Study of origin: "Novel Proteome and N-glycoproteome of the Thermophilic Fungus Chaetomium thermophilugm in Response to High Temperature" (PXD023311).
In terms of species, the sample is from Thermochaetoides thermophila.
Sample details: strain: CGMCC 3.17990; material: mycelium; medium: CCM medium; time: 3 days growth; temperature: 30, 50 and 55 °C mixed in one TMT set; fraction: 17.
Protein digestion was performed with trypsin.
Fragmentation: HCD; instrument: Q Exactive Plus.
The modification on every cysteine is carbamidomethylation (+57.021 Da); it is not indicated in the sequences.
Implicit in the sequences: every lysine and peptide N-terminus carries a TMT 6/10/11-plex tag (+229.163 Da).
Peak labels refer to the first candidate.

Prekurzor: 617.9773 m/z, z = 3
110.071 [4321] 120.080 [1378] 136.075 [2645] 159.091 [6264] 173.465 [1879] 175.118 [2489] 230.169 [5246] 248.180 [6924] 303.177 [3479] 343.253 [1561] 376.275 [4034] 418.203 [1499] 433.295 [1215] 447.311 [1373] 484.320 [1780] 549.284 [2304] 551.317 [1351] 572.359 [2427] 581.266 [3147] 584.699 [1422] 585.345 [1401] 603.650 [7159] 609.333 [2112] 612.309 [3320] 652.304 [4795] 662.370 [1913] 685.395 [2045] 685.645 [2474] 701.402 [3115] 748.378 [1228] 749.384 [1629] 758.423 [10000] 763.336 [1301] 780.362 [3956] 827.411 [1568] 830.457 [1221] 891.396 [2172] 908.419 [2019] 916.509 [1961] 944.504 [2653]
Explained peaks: {"175.118": "y1", "303.177": "y3", "418.203": "y4", "581.266": "y5", "652.304": "y6", "780.362": "y7", "908.419": "y8", "343.253": "b1", "572.359": "b3", "701.402": "b4", "758.423": "b5", "944.504": "b6", "763.336": "y7-NH3", "891.396": "y8-NH3", "916.509": "a6", "136.075": "immonium Y", "159.091": "immonium W", "230.169": "intact tag"}
Proposed peptides:
- LTQEGWQQAYDAGR - 99%
Molecular formula: C78[13C]4H123N22[15N]O26
Calculated monoisotopic mass: 1850.9114 Da
Error: -0.7 ppm
Bond coverage: 11 of 13
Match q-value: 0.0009
Protein match: Phosphoglycerate mutase-like protein (CTHT_0002450, G0RZC2)
Species: Chaetomium thermophilum
Precursor neutral mass: 1850.910 Da
Order taken from the database: T2-Q3, A12-G13